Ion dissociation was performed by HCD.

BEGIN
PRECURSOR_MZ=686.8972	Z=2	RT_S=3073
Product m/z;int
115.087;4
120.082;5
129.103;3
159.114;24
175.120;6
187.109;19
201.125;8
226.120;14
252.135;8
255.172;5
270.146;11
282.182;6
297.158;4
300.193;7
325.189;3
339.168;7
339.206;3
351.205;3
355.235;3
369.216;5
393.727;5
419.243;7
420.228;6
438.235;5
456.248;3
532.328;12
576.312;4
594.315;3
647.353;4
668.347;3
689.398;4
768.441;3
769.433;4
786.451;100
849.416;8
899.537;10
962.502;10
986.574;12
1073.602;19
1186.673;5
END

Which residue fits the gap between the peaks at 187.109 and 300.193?
The residue mass of leucine or isoleucine (L/I) is 113.084, which matches the gap of 113.084.

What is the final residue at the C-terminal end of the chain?
Arginine, R.

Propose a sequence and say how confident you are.
SVLSSLPLNSLSR (confidence 99%)

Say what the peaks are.
159.114 → a2
175.120 → y1
187.109 → b2
201.125 → int(LS)
282.182 → b3-H2O
300.193 → b3
325.189 → int(PLN)
369.216 → b4-H2O
393.727 → y7++
456.248 → b5-H2O
576.312 → y5
689.398 → y6
768.441 → y7-H2O
786.451 → y7
899.537 → y8
986.574 → y9
1073.602 → y10

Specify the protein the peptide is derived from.
Renin receptor (ATP6AP2, O75787), residues 163 to 175.

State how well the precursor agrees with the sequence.
With a calculated m/z of 686.8934, the error comes to +5.6 ppm.